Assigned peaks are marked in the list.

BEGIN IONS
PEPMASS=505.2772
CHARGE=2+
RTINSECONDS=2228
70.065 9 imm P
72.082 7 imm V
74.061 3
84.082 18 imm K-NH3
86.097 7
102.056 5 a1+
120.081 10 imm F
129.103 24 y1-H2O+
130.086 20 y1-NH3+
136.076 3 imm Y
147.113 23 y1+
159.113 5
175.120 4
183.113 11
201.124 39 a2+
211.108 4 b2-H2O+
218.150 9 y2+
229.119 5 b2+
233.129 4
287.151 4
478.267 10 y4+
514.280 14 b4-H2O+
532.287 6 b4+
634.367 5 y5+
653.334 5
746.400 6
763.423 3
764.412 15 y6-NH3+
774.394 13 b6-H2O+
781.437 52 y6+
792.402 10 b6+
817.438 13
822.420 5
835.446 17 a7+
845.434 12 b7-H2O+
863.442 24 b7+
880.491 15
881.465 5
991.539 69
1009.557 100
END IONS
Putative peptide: EVFRPYAK, 99%
Formula: C48H72N12O12
Calculated mass: 1008.5393 Da
Backbone bonds with an ion: 5 of 7
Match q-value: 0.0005
From protein: DNA-dependent protein kinase catalytic subunit (PRKDC, P78527)
Protein positions: 2155-2162
Protein's organism: Homo sapiens

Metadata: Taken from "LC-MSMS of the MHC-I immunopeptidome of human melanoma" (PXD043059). organism=Homo sapiens. The samples were not digested with a protease. The peptides were measured on orbitrap.